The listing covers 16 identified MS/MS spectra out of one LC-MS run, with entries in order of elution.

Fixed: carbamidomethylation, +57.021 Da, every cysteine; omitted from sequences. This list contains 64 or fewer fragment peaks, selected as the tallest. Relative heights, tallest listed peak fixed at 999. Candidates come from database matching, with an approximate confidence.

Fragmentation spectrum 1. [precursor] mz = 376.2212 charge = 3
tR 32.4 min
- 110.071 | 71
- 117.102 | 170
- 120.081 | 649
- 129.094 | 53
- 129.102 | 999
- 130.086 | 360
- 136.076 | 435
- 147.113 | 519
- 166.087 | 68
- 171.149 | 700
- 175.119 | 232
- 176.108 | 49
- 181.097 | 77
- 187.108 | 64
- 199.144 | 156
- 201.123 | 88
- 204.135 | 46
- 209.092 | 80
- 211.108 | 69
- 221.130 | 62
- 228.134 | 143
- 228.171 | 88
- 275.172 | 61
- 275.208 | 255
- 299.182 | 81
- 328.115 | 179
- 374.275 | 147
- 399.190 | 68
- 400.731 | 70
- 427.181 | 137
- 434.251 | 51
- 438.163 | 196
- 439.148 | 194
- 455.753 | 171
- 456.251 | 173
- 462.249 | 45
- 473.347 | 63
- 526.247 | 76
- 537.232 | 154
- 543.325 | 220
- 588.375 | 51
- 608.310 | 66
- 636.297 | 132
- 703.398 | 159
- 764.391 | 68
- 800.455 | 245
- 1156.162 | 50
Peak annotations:
129.102: y1-H2O
171.149: a2
147.113: y1
130.086: y1-NH3
275.208: y2
800.455: y7
328.115: internal PDD
456.251: y8-NH3 2+
455.753: y8-H2O 2+
703.398: y6
199.144: b2
374.275: y3
427.181: internal PDDV
636.297: b6-H2O
400.731: y7 2+
473.347: y4
588.375: y5
First choice: VVQPDDVVKK
P(correct): 99%
Alternative assignments: nothing close
Mods: none
Protein: Methanethiol oxidase (LOC101249583, A0A3Q7I9V2)
Species: Solanum lycopersicum

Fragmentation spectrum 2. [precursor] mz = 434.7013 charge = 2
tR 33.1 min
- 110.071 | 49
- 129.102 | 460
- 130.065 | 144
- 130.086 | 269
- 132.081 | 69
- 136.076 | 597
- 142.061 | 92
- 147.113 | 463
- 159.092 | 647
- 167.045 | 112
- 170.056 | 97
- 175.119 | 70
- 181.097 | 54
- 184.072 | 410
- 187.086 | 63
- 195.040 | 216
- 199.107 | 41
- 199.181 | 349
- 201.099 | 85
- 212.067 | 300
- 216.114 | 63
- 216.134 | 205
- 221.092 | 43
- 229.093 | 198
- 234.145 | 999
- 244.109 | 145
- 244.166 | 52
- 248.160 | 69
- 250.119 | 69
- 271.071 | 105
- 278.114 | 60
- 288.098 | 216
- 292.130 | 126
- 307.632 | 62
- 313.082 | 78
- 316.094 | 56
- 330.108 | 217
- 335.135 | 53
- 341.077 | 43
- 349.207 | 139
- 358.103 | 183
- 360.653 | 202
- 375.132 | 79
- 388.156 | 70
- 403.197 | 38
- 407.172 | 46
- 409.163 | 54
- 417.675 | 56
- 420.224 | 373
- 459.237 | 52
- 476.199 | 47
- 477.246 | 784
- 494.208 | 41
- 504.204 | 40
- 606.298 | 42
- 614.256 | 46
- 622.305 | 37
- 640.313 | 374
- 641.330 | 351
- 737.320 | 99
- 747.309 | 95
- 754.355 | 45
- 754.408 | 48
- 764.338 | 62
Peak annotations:
234.145: y2
477.246: y4
159.092: imm. W
136.076: imm. Y
147.113: y1
129.102: y1-H2O
640.313: y5
420.224: y3
212.067: b2-NH3
130.086: y1-NH3
216.134: y2-H2O
229.093: b2
244.109: internal GW
737.320: y6-NH3
201.099: a2
375.132: b3-NH3
250.119: internal NY-CO
216.114: internal GW-CO
278.114: internal NY
335.135: internal NYG
459.237: y4-H2O
407.172: internal YGW
754.355: y6
221.092: internal YG
403.197: y3-NH3
First choice: NNYGWSK
P(correct): 99%
Alternative assignments: nothing close
Mods: none

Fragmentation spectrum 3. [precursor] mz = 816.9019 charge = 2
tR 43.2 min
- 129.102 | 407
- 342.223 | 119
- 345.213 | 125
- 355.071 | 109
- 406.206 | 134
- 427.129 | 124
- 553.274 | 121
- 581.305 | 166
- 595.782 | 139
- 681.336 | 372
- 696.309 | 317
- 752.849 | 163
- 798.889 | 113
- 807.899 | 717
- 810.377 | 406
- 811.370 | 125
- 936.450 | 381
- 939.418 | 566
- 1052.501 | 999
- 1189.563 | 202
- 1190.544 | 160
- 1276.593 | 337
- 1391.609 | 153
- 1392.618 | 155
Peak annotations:
1052.501: y9
807.899: precursor-H2O 2+
939.418: y8
810.377: y7
681.336: y6
1276.593: y11
696.309: y12 2+
1189.563: y10
581.305: b5
752.849: y13 2+
1392.618: y12 13C
1391.609: y12
406.206: y4
553.274: y5
First choice: KLDSHLEEQFSSGR
P(correct): 99%
Alternative assignments: nothing close
Mods: none
Protein: 40S ribosomal protein S8 (A0A3Q7H4R7)
Species: Solanum lycopersicum

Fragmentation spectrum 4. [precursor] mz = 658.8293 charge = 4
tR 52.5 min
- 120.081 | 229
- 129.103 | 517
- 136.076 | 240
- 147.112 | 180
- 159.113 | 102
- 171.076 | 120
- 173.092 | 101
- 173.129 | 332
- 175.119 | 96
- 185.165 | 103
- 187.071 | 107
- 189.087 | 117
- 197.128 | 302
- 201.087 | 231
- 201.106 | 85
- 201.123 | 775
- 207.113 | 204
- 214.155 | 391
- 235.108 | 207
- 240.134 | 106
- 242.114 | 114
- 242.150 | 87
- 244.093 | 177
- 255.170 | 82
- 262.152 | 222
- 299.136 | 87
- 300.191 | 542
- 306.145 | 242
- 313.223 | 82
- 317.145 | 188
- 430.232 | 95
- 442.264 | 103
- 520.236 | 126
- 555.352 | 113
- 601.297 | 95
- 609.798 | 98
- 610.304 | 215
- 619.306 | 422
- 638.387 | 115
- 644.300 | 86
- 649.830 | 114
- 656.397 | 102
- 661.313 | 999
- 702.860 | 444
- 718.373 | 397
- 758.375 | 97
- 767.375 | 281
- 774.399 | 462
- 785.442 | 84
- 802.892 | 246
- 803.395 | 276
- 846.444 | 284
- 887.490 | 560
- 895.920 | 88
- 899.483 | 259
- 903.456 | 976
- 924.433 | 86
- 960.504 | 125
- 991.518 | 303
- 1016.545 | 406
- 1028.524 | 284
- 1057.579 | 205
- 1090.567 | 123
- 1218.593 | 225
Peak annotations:
702.860: y12 2+
619.306: y5
718.373: y6
1028.524: b10
767.375: y13 2+
803.395: y14 2+ 13C
899.483: b9
802.892: y14 2+
1218.593: y10
262.152: y2
244.093: internal EGG
520.236: y4
960.504: y8
638.387: b6-H2O
555.352: b5
442.264: b4
656.397: b6
609.798: y10 2+
758.375: y13-H2O 2+
175.119: y1
601.297: y5-H2O
895.920: y16 2+
924.433: y17 2+
785.442: b7
313.223: b3
First choice: KLAELTEGGEAESVEENKVVEESR
P(correct): 99%
Alternative assignments: nothing close
Mods: none
Probable second peptide in the scan: TSAGILLPENSSK [z=2] - y1 147.112, b2 189.087, b4 317.145, b5 430.232, y6 661.313, y7 774.399

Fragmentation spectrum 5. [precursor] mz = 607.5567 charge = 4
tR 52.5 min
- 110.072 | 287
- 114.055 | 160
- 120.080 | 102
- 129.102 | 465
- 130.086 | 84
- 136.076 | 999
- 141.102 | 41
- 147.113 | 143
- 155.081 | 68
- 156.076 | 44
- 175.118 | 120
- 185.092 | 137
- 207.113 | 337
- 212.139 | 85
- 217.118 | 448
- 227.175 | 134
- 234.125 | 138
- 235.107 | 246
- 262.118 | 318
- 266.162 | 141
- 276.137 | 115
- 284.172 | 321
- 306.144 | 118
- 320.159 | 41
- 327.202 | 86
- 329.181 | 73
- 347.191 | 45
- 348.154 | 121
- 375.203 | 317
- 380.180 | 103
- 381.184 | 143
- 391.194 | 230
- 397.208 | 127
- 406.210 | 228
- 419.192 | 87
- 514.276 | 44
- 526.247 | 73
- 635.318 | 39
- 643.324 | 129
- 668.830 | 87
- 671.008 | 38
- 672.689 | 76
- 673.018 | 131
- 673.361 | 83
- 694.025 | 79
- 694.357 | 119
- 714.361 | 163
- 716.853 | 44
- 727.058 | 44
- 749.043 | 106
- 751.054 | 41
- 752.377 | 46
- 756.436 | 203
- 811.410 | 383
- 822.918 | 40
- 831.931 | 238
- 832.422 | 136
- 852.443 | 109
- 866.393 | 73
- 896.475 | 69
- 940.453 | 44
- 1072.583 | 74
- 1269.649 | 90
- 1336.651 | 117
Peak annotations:
136.076: imm. Y
129.102: y1-H2O
811.410: y7
207.113: internal AY-CO
284.172: y2
110.072: imm. H
235.107: internal AY
831.931: y15 2+
391.194: a4
406.210: y7 2+
714.361: y6
114.055: b1
147.113: y1
266.162: y2-H2O
185.092: b2
643.324: y5
397.208: y7-H2O 2+
348.154: b3
694.357: y19 3+ 13C
306.144: internal AYA
1336.651: y12
276.137: internal M(+15.99)K
668.830: y12 2+
419.192: b4
327.202: internal KPT
130.086: y1-NH3
694.025: y19 3+
526.247: y9-H2O 2+
155.081: internal PG
940.453: y8
514.276: y4
320.159: a3
822.918: y15-H2O 2+
First choice: (+42.01)-AAYAAM(+15.99)KPTKPGLEEPAEMVHK
P(correct): 99%
Alternative assignments: nothing close
Mods: acetylation on the N-terminus and oxidation on M6
Protein: Small ribosomal subunit protein uS10 domain-containing protein (LOC101244904, A0A3Q7F6F2)
Species: Solanum lycopersicum

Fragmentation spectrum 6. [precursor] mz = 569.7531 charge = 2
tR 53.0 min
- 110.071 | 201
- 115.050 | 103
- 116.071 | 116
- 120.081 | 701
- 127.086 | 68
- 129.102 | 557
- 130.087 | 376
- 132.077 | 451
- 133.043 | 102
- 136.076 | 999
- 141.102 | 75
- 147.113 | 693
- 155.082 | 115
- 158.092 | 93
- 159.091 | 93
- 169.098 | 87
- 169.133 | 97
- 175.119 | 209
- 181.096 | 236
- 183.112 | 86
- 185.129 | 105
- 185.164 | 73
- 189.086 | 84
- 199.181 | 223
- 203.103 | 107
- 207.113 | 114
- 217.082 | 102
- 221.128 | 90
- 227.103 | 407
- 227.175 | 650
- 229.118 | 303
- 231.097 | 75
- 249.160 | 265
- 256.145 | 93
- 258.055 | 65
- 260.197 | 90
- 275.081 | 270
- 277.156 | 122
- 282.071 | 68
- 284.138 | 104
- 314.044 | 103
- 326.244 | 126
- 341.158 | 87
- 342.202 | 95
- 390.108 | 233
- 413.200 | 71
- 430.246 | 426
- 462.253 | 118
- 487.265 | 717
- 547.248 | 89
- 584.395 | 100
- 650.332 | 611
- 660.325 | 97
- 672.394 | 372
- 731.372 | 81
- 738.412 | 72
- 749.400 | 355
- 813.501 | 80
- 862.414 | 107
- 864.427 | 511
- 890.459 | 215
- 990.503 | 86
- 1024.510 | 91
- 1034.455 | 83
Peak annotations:
136.076: imm. Y
487.265: y4
147.113: y1
650.332: y5
129.102: y1-H2O
864.427: y7
430.246: y3
130.087: y1-NH3
749.400: y6
275.081: b2
390.108: b3
133.043: imm. C(cam)
159.091: imm. W
258.055: b2-NH3
First choice: NCDVYGPWK
P(correct): 99%
Alternative assignments: nothing close
Mods: only the fixed ones
Protein: AGO4A (AGO4A, K4AT92)
Species: Solanum lycopersicum

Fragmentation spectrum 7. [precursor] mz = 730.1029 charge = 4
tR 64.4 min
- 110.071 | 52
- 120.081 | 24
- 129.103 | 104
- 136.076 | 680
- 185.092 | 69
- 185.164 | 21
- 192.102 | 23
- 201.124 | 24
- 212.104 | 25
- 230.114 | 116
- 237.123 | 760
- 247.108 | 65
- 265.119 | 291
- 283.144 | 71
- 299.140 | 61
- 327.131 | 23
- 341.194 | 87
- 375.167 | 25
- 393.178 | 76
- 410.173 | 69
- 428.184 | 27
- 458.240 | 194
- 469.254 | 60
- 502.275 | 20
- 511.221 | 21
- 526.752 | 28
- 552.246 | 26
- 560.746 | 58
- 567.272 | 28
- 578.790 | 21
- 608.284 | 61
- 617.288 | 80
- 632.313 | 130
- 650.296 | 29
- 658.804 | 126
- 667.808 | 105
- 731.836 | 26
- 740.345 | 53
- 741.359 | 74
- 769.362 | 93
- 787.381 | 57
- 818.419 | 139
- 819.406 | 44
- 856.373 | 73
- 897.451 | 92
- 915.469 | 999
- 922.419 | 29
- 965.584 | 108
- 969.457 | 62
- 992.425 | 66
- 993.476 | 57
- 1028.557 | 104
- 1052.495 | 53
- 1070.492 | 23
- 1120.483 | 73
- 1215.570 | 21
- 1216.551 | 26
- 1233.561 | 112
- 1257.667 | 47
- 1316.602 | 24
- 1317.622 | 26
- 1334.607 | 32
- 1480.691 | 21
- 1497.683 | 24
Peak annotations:
915.469: y8
237.123: a2
136.076: imm. Y
265.119: b2
458.240: y8 2+
818.419: y7
632.313: y5
658.804: b11-H2O 2+
230.114: internal TQ
1233.561: b10
667.808: b11 2+
1028.557: y9
129.103: y1-H2O
897.451: y8-H2O
341.194: y3
617.288: b10 2+
393.178: internal YTQ
1120.483: b9
185.092: internal PS
410.173: internal TYY-H2O
992.425: b8
247.108: b2-H2O
608.284: b10-H2O 2+
469.254: y4
560.746: b9 2+
740.345: b12-H2O 2+
110.071: imm. H
1257.667: y11
1334.607: b11
428.184: internal TYY
1216.551: b10-NH3
1317.622: b22 2+
375.167: internal YTQ-H2O
212.104: internal TQ-H2O
1497.683: b12
1316.602: b11-H2O
1215.570: b10-H2O
First choice: TYANYHNQQITYYTQIPSVYQGHK
P(correct): 99%
Alternative assignments: nothing close
Mods: none
Protein: Late embryogenesis abundant protein LEA-2 subgroup domain-containing protein (LOC101249693, A0A3Q7ILU1)
Species: Solanum lycopersicum

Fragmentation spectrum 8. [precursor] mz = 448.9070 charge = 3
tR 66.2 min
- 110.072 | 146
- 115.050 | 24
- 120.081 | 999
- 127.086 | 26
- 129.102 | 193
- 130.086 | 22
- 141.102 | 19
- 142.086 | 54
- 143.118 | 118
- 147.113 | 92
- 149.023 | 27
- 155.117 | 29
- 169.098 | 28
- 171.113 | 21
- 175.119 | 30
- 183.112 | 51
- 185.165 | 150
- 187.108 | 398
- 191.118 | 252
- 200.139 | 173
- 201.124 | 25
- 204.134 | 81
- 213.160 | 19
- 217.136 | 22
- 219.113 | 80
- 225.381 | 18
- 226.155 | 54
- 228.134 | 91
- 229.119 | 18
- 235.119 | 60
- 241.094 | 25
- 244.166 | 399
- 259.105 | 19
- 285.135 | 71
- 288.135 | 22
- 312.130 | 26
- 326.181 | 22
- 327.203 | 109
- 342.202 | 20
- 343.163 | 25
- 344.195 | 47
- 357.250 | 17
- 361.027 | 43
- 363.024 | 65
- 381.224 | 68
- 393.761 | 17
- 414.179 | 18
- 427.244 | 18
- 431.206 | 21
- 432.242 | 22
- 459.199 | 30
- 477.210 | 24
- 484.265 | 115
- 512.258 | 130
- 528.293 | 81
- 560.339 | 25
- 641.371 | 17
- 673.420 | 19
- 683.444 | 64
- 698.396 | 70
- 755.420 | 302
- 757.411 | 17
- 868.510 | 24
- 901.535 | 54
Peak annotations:
120.081: imm. F
244.166: y2
755.420: y7
191.118: y3 2+
129.102: y1-H2O
110.072: imm. H
143.118: internal LG-CO
147.113: y1
228.134: internal LGG
528.293: y4
219.113: b2
285.135: internal FH
698.396: y6
381.224: y3
235.119: internal HP
226.155: y2-H2O
183.112: internal SL-H2O
459.199: b6-H2O
201.124: internal SL
477.210: b6
115.050: internal GG
868.510: y8
130.086: y1-NH3
171.113: internal LG
259.105: internal GGGS
641.371: y5
First choice: FAGGGSLGGLFHPK
P(correct): 99%
Alternative assignments: nothing close
Mods: none
Protein: Methyltransferase type 11 domain-containing protein (LOC101245514, A0A3Q7FCQ2)
Species: Solanum lycopersicum
Probable second peptide in the scan: DVNLDLIKVEGK [z=3] - y2 204.134, y4 432.242, y5 560.339, y6 673.420, y8 901.535

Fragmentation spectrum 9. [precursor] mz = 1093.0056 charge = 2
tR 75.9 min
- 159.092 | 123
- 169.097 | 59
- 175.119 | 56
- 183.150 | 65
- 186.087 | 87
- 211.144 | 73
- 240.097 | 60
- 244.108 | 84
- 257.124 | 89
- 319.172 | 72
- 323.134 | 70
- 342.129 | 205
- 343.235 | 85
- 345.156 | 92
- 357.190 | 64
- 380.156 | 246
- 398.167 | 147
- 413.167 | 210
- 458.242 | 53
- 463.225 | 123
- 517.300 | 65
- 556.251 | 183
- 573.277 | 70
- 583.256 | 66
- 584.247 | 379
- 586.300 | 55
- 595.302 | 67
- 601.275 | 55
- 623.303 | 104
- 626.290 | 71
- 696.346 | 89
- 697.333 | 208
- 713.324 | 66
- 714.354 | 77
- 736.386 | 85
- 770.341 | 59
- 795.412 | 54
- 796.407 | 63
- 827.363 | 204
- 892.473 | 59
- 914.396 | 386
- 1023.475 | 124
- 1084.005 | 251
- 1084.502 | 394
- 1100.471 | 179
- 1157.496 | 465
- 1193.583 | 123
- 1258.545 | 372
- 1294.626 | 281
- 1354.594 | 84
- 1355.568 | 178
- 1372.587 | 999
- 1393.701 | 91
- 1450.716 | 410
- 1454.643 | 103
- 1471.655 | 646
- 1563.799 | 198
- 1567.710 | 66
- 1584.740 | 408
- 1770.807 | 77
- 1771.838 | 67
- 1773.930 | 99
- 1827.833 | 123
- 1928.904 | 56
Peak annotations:
1372.587: y14
1471.655: y15
1157.496: y12
1584.740: y16
1084.502: precursor-NH3 2+
914.396: y10
584.247: b6-NH3
1258.545: y13
1084.005: precursor-H2O 2+
697.333: b7-NH3
827.363: y9
1100.471: y11
1355.568: y14-NH3
398.167: b5-NH3
463.225: y5
1827.833: y18
159.092: imm. W
345.156: internal TGW
257.124: b3
696.346: b7-H2O
186.087: b2
244.108: internal GW
714.354: b7
1770.807: y17
319.172: y3
626.290: y6
573.277: a6
713.324: y7
1567.710: y16-NH3
583.256: b6-H2O
357.190: internal GWL
240.097: b3-NH3
770.341: y8
175.119: y1
1928.904: y19
601.275: b6
795.412: b8-H2O
458.242: internal TGWL
First choice: QGATGWLVNTGWSGGSYGSGSR
P(correct): 99%
Alternative assignments: nothing close
Mods: none
Protein: phosphoenolpyruvate carboxykinase (ATP) (A0A3Q7JCG7)
Species: Solanum lycopersicum

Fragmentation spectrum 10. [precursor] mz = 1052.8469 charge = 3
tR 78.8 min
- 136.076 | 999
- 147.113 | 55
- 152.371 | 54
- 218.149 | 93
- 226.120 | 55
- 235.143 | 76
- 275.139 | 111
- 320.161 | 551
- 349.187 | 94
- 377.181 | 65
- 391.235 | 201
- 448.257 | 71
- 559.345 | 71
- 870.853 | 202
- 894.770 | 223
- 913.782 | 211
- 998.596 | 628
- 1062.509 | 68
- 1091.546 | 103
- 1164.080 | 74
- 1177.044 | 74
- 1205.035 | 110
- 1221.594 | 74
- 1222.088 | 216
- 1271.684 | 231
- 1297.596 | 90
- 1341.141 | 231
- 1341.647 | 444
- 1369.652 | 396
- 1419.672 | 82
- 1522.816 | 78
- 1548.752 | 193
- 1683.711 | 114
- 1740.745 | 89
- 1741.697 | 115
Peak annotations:
136.076: imm. Y
998.596: y9
320.161: b3
1341.647: y24 2+ 13C
1369.652: y25 2+
1341.141: y24 2+
1271.684: y12
218.149: y2
1164.080: y20 2+
1221.594: y21 2+
559.345: y5
377.181: internal GYVG
226.120: internal PQ
147.113: y1
First choice: VGYVGPAADFNYDHEHLGTDPQTLVEIAK
P(correct): 90%
Alternative assignments: nothing close
Mods: none
Protein: NADH dehydrogenase [ubiquinone] iron-sulfur protein 1, mitochondrial (LOC101263481, A0A3Q7JJ90)
Species: Solanum lycopersicum

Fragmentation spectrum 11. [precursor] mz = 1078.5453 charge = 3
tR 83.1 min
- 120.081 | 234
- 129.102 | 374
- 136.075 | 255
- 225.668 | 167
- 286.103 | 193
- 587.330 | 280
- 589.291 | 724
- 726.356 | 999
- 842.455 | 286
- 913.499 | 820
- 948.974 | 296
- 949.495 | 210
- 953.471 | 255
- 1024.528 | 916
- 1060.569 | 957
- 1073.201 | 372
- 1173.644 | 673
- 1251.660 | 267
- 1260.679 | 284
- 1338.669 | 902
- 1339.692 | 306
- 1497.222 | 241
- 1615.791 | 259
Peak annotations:
726.356: y7
1060.569: b9
1024.528: y10
1338.669: y13
913.499: b8
589.291: y6
1173.644: b10
129.102: y1-H2O
842.455: b7
1260.679: b11
587.330: b10 2+
1251.660: y12
1615.791: y15
136.075: imm. Y
953.471: y9
120.081: imm. F
First choice: KLTQEEIAFISESAANYSNLAQVHAGENAK
P(correct): 90%
Alternative assignments: nothing close
Mods: none
Protein: Uncharacterized protein (LOC101243858, A0A3Q7F0I9)
Species: Solanum lycopersicum

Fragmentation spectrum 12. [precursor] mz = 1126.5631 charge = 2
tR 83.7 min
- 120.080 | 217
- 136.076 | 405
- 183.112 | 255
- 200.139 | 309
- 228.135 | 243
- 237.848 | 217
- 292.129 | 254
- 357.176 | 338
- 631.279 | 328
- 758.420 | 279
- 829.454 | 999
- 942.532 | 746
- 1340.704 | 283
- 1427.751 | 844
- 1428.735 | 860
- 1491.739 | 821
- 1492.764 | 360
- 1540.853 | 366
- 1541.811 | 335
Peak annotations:
829.454: y7
1427.751: y13-CH4SO
1491.739: y13
942.532: y8
136.076: imm. Y
357.176: b3
631.279: b5-NH3
200.139: a2
758.420: y6
292.129: internal YQ
228.135: b2
First choice: QVEYQLSDM(+15.99)SLLANENLLR
P(correct): 90%
Alternative assignments: nothing close
Mods: oxidation on M9
Protein: HTH myb-type domain-containing protein (A0A3Q7EST3)
Species: Solanum lycopersicum

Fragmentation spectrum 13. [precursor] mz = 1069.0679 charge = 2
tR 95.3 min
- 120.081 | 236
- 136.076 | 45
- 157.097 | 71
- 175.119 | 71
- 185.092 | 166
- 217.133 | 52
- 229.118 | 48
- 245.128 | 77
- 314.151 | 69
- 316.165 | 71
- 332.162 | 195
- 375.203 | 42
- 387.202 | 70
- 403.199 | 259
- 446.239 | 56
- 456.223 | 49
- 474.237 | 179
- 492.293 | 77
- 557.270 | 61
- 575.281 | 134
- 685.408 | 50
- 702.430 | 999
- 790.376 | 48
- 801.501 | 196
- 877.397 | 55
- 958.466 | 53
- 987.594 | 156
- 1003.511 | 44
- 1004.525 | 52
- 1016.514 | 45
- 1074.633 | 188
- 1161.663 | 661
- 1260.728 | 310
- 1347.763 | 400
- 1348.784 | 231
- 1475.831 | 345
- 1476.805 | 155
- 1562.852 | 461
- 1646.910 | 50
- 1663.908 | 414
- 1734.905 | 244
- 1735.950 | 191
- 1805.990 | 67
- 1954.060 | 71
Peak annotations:
702.430: y6
1161.663: y11
1562.852: y15
1663.908: y16
1347.763: y13
1475.831: y14
1260.728: y12
403.199: b4
120.081: imm. F
801.501: y7
332.162: b3
1074.633: y10
474.237: b5
185.092: b2
987.594: y9
575.281: b6
245.128: internal PF
492.293: y4
175.119: y1
316.165: internal PFA
157.097: a2
387.202: internal PFAA
314.151: b3-H2O
1805.990: y18
557.270: b6-H2O
446.239: a5
877.397: b9
958.466: b10-H2O
217.133: internal PF-CO
685.408: y6-NH3
456.223: b5-H2O
790.376: b8
375.203: a4
First choice: SPFAATSQSVSSSVVPLGFLR
P(correct): 99%
Alternative assignments: nothing close
Mods: none
Protein: Pentatricopeptide repeat-containing protein-mitochondrial domain-containing protein (LOC101244583, A0A3Q7GGM5)
Species: Solanum lycopersicum

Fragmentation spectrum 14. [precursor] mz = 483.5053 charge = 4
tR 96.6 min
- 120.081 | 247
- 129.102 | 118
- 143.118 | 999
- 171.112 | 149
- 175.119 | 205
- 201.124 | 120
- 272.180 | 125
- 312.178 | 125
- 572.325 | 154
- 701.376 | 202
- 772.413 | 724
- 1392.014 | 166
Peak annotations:
143.118: a2
772.413: y6
120.081: imm. F
175.119: y1
701.376: y5
572.325: y4
171.112: b2
312.178: y2
First choice: GLVEKDFEQIAEFLHR
P(correct): 90%
Alternative assignments: nothing close
Mods: none
Protein: Serine hydroxymethyltransferase (LOC101256090, A0A3Q7GNF6)
Species: Solanum lycopersicum

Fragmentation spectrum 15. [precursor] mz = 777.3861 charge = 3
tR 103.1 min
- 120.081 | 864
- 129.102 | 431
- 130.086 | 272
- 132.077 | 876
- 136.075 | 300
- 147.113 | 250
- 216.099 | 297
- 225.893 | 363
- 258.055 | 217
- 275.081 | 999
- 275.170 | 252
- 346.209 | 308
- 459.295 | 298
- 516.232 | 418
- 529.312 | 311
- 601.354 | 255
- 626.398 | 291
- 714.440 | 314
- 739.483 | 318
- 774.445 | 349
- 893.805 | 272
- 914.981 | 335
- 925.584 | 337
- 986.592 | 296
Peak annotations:
275.081: b2
120.081: imm. F
129.102: y1-H2O
774.445: y8
914.981: y17 2+
346.209: y4
136.075: imm. Y
459.295: y5
986.592: y10
130.086: y1-NH3
275.170: y3
147.113: y1
258.055: b2-NH3
First choice: NCNIDFSSYDKVLDSLLAAGK
P(correct): 90%
Alternative assignments: nothing close
Mods: only the fixed ones
Protein: Pentatricopeptide repeat-containing protein-mitochondrial domain-containing protein (LOC101265514, A0A3Q7JU72)
Species: Solanum lycopersicum

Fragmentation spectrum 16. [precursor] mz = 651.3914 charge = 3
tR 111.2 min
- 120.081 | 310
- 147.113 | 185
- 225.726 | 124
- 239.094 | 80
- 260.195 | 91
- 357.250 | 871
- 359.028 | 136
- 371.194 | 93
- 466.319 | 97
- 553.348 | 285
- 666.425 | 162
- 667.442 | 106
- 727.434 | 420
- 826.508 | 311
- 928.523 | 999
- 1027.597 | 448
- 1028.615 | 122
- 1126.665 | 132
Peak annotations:
928.523: b8
357.250: y3
1027.597: b9
727.434: y7
826.508: y8
120.081: imm. F
553.348: b5
147.113: y1
666.425: b6
1126.665: b10
466.319: b4
371.194: internal VVGD
260.195: y2
First choice: RIPVSIFDVVVGDVVPLK
P(correct): 99%
Alternative assignments: nothing close
Mods: none

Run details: The sample was prepared from Solanum lycopersicum. Proteomes of tomato Micro-Tom wild type and gh3 mutant stamens are compared. Stamens from 10 mm buds were sampled under normal conditions and after 5 days of heat stress. The design tests genotype and heat effects. Conditions of this sample: strain: Micro-Tom; material: stamens from 10 mm floral buds. The sample was digested using trypsin. Which instrument? Q Exactive.